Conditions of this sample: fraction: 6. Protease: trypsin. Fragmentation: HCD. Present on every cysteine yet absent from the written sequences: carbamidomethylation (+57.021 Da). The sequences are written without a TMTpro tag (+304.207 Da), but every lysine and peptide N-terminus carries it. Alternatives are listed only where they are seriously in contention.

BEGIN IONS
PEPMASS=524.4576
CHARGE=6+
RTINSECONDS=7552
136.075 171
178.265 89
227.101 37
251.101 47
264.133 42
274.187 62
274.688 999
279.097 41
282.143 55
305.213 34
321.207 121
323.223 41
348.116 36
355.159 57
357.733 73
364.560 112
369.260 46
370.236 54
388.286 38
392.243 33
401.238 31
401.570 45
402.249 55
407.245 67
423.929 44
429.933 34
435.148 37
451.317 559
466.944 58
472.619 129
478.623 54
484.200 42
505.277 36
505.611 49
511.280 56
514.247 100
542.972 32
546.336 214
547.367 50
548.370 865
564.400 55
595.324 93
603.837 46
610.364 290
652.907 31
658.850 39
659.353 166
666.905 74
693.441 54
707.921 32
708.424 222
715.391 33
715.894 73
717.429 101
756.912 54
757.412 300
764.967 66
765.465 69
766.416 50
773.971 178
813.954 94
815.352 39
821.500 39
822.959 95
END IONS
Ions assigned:
Y immonium: 136.075
int(YS): 251.101
y2++: 274.688
int(DY): 279.097
whole tag: 305.213
b1++: 369.260
y5-H2O++: 402.249
y1: 451.317
int(PTTVD): 514.247
b5-H3PO4++: 546.336
y2: 548.370
b5++: 595.324
b6-H3PO4++: 610.364
b6++: 659.353
b7-H3PO4++: 666.905
b7++: 715.894
b8-H3PO4++: 717.429
b8-H2O++: 757.412
b8++: 766.416
b9-H3PO4++: 773.971
b9-H2O++: 813.954
y5: 821.500
b9++: 822.959
Putative peptide: KLS(ph)GDQITLPTTVDYSSVPK (prob. 0.85)
Modified residues: phosphorylation on S3
Elemental formula: C119[13C]21H233N26[15N]6O45P
Precursor error: -5.5 ppm
Share of listed intensity explained: 67%
Bond coverage: 9 of 19
Observed mass: 3140.702 Da
Residues whose order the peaks leave open: L2-D5, P10-Y15, S16-V18